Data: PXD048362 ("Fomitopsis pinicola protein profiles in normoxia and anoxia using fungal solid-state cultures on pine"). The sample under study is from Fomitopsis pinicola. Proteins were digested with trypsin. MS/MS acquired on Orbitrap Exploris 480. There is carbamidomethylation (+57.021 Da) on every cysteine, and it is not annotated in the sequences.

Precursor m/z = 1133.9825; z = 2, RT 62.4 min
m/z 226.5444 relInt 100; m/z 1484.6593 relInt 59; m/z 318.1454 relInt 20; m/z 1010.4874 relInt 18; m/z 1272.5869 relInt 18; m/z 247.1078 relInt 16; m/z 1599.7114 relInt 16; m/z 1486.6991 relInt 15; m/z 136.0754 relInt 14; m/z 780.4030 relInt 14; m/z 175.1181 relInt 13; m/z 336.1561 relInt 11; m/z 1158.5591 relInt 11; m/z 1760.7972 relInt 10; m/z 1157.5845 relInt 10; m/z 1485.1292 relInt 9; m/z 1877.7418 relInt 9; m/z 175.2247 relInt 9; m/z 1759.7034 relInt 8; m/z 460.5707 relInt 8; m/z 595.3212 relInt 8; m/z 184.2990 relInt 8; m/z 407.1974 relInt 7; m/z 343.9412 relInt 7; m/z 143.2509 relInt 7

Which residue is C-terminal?
R, arginine.

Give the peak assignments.
175.1181 y1
595.3212 y5
780.4030 y7
1010.4874 y9
1272.5869 y11
1484.6593 y13
1599.7114 y14
1759.7034 y15
336.1561 b3
407.1974 b4
247.1078 b2-H2O
318.1454 b3-H2O
136.0754 Y immonium

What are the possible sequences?
YTAATCDPDDFTEANGYSLR
Estimated confidence: very high
Other contenders: none

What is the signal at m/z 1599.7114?
For m/z 1599.7114, the assignment is y14: the last 14 residues (DPDDFTEANGYSLR), charge 1+.

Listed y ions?
y1, y5, y7, y9, y11, y13, y14 and y15.

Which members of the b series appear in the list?
b3 and b4.